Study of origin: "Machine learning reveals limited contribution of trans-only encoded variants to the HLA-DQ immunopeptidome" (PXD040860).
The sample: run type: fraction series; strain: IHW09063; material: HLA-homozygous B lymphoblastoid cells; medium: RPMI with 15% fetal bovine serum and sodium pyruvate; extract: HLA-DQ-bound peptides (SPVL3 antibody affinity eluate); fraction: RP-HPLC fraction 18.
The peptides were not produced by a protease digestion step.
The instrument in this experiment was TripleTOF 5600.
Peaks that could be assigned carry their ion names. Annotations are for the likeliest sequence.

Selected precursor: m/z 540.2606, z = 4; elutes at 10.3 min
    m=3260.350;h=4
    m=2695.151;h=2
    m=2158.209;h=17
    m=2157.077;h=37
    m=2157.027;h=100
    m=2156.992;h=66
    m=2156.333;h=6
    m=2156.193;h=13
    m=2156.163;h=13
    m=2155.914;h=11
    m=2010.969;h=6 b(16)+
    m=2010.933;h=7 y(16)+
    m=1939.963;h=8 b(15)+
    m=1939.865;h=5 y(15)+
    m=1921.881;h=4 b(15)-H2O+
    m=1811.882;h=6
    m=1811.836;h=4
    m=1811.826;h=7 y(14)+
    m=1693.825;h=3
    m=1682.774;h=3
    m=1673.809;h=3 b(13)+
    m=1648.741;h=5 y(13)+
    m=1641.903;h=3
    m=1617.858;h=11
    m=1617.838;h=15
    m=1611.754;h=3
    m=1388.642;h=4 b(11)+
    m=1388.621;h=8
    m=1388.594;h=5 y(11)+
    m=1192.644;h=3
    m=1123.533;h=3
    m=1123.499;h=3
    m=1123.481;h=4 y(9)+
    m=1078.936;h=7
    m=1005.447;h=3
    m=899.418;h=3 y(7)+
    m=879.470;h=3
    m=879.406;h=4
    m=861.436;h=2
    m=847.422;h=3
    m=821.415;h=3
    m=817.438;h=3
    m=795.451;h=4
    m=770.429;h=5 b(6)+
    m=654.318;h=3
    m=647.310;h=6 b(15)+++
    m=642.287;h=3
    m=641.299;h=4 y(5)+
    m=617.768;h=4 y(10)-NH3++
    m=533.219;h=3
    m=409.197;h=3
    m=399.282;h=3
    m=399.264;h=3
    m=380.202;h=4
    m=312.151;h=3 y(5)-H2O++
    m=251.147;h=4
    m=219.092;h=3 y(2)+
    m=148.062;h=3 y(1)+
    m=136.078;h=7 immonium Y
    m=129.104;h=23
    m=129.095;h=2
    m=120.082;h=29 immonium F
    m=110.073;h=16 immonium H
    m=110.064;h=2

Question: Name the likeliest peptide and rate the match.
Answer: FAKYFLHQSHEEREHAE
Reliability: secure, 99%